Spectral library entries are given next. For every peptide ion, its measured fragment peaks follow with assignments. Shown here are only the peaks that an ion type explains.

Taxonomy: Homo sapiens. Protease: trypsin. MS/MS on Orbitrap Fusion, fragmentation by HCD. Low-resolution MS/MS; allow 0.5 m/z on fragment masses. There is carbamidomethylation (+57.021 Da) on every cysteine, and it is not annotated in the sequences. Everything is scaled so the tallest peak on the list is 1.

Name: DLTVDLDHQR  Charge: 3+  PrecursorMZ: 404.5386
157.11: 0.16 y_1-18
175.07: 0.24 y_1
201.12: 1.00 a_2
211.10: 0.10 b_2-18
220.73: 0.16 y_3(2+)
229.15: 0.15 b_2
278.03: 0.08 y_4(2+)
286.12: 0.10 y_2-17
303.17: 0.15 y_2
330.22: 0.09 b_3
392.25: 0.12 y_6(2+)
423.18: 0.08 y_3-17
440.27: 0.32 y_3
441.39: 0.08 y_3 M+1
555.26: 0.15 y_4
668.32: 0.14 y_5
783.39: 0.39 y_6
784.39: 0.12 y_6 M+1
Est. probability: 0.99